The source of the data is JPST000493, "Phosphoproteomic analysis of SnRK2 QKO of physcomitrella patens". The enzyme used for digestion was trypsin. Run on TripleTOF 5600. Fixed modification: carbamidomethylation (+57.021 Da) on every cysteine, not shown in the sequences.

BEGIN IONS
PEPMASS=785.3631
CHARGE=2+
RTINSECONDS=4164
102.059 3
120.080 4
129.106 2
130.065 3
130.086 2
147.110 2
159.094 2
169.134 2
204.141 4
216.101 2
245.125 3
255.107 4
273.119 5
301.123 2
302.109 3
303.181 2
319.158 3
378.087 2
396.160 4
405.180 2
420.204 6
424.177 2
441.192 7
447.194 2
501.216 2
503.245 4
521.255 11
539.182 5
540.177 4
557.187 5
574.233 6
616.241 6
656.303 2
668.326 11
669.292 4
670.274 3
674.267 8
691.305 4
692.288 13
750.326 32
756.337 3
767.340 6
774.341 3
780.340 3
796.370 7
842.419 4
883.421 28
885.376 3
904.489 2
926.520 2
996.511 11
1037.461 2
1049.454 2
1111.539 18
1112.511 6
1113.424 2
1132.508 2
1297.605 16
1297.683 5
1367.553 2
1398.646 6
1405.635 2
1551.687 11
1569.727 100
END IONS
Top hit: NGTWDLSQFTTDGK
Probability correct: 0.99
Other contenders: none
PTMs: none; Molecular formula: C68H100N18O25; Precursor error: +0.6 ppm; Matched intensity: 41%; Bond coverage: 11 of 13; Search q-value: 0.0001
Annotated peaks:
ion	m/z
y8	883.421
y10	1111.539
y11	1297.605
y9	996.511
y6	668.326
y5	521.255
b4-H2O	441.192
y7	796.370
b5	574.233
y12	1398.646
y4	420.204
b3	273.119
y12-NH3++	691.305
b3-H2O	255.107
y5-H2O	503.245
imm. F	120.080
b6-H2O	669.292
b7	774.341
b7-H2O	756.337
b6-NH3	670.274
b8-NH3	885.376
y3	319.158
a3	245.125
b9	1049.454
y1	147.110
y1-NH3	130.086
imm. W	159.094
b10-H2O	1132.508